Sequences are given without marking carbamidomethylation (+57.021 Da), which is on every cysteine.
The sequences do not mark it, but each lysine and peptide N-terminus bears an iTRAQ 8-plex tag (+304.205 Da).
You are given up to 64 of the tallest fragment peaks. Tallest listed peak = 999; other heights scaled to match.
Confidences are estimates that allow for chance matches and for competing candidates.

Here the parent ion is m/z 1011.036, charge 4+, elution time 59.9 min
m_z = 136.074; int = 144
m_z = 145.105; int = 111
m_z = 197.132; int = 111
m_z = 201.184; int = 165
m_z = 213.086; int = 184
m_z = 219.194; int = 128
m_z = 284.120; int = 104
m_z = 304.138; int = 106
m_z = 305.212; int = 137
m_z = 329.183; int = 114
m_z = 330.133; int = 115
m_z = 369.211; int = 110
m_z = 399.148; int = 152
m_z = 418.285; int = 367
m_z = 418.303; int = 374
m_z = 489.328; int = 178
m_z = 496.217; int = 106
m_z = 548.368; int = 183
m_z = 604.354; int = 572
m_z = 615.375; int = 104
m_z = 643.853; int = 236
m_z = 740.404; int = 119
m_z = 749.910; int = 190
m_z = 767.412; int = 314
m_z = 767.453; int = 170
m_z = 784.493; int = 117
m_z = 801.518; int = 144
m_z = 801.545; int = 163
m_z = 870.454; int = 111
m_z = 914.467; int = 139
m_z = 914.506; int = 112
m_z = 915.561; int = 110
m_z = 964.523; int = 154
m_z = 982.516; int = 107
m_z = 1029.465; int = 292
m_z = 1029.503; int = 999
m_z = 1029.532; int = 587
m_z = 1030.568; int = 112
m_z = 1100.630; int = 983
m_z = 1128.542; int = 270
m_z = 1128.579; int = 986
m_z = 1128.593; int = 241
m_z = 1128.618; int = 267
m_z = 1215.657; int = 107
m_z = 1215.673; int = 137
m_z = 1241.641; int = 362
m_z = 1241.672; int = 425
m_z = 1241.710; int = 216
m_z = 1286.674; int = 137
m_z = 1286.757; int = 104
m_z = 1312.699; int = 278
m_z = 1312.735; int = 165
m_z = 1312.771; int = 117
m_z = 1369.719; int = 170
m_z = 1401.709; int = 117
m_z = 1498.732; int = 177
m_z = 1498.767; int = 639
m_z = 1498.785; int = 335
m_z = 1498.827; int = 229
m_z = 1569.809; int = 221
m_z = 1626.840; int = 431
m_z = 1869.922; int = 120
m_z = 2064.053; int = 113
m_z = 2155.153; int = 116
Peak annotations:
* 136.074 = Imm-Y
* 284.120 = int. APD
* 305.212 = cleaved tag
* 418.303 = b1
* 489.328 = b2
* 548.368 = y2
* 604.354 = b3
* 740.404 = y11-H2O++
* 767.412 = b4
* 784.493 = y4-NH3
* 801.518 = y4
* 914.506 = b5
* 915.561 = y5
* 1029.532 = b6
* 1100.630 = y7
* 1128.593 = b7
* 1241.672 = b8
* 1312.699 = b9
* 1369.719 = b10
* 2155.153 = y18
Suggested sequence: IADYFDVIAGTSTGGLITAMLGAPDANANNPRPK as its M+1 isotope
Posterior probability: 80%
Close rivals: IADYFDVIAGTSTGGLIAAMLGAPDDNATNPRPK (prob. 5%)
Different peptides fit this precursor.

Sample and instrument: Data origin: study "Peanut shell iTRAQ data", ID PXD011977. Organism of origin: Arachis hypogaea. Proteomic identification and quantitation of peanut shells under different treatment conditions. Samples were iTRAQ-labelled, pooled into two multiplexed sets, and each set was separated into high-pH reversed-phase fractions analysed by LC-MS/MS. Sample conditions: run type: fraction series; material: shell; extract: high-pH reversed-phase peptide fraction; itraq channels: mixed treatment conditions. Peptides were generated by digestion with trypsin. What were the spectra measured on? TripleTOF 5600.